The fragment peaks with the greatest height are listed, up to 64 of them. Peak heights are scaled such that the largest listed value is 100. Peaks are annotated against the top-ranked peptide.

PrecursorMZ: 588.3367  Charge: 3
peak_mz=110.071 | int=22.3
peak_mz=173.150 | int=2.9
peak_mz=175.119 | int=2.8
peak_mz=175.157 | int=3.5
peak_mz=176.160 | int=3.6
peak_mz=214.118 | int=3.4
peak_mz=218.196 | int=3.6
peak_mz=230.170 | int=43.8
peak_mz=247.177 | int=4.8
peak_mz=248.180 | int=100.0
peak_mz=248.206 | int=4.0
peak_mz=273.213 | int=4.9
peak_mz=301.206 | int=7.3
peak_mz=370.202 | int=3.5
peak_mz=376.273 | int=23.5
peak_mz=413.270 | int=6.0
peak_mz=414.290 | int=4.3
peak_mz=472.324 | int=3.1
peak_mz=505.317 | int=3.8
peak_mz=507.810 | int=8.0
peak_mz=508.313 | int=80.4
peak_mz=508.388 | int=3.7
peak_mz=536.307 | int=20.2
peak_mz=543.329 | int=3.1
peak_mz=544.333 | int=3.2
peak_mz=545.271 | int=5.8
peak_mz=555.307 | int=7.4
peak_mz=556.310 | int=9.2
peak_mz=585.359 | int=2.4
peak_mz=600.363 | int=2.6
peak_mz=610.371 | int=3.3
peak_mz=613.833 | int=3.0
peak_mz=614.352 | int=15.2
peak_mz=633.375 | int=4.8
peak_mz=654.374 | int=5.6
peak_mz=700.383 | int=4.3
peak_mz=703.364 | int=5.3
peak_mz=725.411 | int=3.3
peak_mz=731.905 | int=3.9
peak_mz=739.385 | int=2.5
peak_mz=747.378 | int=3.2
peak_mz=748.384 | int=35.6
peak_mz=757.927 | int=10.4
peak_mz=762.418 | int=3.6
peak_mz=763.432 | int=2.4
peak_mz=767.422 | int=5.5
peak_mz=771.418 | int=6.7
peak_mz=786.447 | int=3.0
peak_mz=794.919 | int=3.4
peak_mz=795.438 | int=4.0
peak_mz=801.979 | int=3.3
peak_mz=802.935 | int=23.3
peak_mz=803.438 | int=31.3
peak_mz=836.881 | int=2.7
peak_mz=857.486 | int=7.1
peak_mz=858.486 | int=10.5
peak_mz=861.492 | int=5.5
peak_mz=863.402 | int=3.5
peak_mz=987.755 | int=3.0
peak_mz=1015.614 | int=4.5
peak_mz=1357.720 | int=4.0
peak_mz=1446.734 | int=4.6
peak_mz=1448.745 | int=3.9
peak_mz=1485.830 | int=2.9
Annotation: 508.313 b5++; 230.170 tag ion; 748.384 y4; 376.273 y1; 536.307 y2; 614.352 b7++; 301.206 b1; 273.213 a1; 1015.614 b5; 414.290 b2; 731.905 y8++; 863.402 y5; 543.329 b3
Proposed peptide: [TMT6plex]-ALEK[TMT6plex]DPDC[Carbamidomethyl]K[TMT6plex] (confidence 99%)
Modifications: a TMT 6/10/11-plex tag on the N-terminus, a TMT 6/10/11-plex tag on K4, carbamidomethylation on C8 and a TMT 6/10/11-plex tag on K9 | Chemical formula: C68[13C]12H134N15[15N]3O23S | Calculated mass: 1761.9904 Da | Mass error: -1.2 ppm | Share of listed intensity explained: 39% | Bond coverage: 7 of 8 | Source protein: Lymphocyte cytosolic protein 1 (LCP1, A0A8V0XLM7) | Organism: Gallus gallus | Observed mass: 1761.988 Da | Stretches of unproven order: P6-D7

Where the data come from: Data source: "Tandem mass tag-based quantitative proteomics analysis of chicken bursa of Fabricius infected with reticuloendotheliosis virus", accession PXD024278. Origin (species): Gallus gallus. Sample conditions: strain: specific-pathogen-free chicken; material: bursa of Fabricius; fraction: 8. The proteins had been digested by trypsin. Instrument = Q Exactive Plus; fragmentation = HCD.